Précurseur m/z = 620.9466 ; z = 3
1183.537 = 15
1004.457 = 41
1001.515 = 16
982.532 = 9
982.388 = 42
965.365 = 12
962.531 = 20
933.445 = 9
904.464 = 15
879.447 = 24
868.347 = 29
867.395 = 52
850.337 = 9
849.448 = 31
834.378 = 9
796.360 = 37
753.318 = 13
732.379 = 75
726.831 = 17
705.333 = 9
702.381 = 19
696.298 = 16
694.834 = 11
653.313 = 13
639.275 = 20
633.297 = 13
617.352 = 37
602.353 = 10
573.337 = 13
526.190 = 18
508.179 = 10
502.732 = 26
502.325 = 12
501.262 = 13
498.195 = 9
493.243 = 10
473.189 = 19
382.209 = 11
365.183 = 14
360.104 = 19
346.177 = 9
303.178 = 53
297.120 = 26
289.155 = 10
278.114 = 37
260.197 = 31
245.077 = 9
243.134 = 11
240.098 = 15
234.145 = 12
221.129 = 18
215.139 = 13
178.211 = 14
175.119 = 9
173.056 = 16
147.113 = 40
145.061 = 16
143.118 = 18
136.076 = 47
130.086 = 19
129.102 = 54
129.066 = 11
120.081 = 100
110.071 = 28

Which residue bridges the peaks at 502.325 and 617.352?
The distance between the peaks is 115.027, which fits the residue mass of aspartate (D), 115.027.

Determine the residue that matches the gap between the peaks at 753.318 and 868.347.
The separation is 115.029, consistent with aspartate (D) at residue mass 115.027.

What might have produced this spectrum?
N(deam)GDTHLGGDNFDDEIIK
Posterior probability: 0.99

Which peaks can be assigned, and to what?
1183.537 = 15 [unassigned]
1004.457 = 41 [unassigned]
1001.515 = 16 [unassigned]
982.532 = 9 [unassigned]
982.388 = 42 [b10]
965.365 = 12 [b10-NH3]
962.531 = 20 [unassigned]
933.445 = 9 [unassigned]
904.464 = 15 [unassigned]
879.447 = 24 [y7]
868.347 = 29 [b9]
867.395 = 52 [unassigned]
850.337 = 9 [b9-H2O]
849.448 = 31 [unassigned]
834.378 = 9 [unassigned]
796.360 = 37 [unassigned]
753.318 = 13 [b8]
732.379 = 75 [y6]
726.831 = 17 [unassigned]
705.333 = 9 [unassigned]
702.381 = 19 [unassigned]
696.298 = 16 [b7]
694.834 = 11 [unassigned]
653.313 = 13 [unassigned]
639.275 = 20 [b6]
633.297 = 13 [unassigned]
617.352 = 37 [y5]
602.353 = 10 [unassigned]
573.337 = 13 [unassigned]
526.190 = 18 [b5]
508.179 = 10 [b5-H2O]
502.732 = 26 [unassigned]
502.325 = 12 [y4]
501.262 = 13 [unassigned]
498.195 = 9 [a5]
493.243 = 10 [unassigned]
473.189 = 19 [internal DDEI]
382.209 = 11 [unassigned]
365.183 = 14 [unassigned]
360.104 = 19 [internal DDE]
346.177 = 9 [unassigned]
303.178 = 53 [unassigned]
297.120 = 26 [unassigned]
289.155 = 10 [unassigned]
278.114 = 37 [unassigned]
260.197 = 31 [y2]
245.077 = 9 [internal DE]
243.134 = 11 [internal EI]
240.098 = 15 [unassigned]
234.145 = 12 [unassigned]
221.129 = 18 [unassigned]
215.139 = 13 [internal EI-CO]
178.211 = 14 [unassigned]
175.119 = 9 [unassigned]
173.056 = 16 [b2]
147.113 = 40 [y1]
145.061 = 16 [a2]
143.118 = 18 [unassigned]
136.076 = 47 [unassigned]
130.086 = 19 [y1-NH3]
129.102 = 54 [y1-H2O]
129.066 = 11 [unassigned]
120.081 = 100 [F immonium]
110.071 = 28 [H immonium]

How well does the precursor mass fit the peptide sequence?
With a calculated m/z of 620.9464, the error comes to +0.3 ppm.

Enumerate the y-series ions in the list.
y1, y2, y4, y5, y6 and y7.

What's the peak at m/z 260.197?
m/z 260.197 is identified as y2, representing the last 2 residues (IK), charge 1+.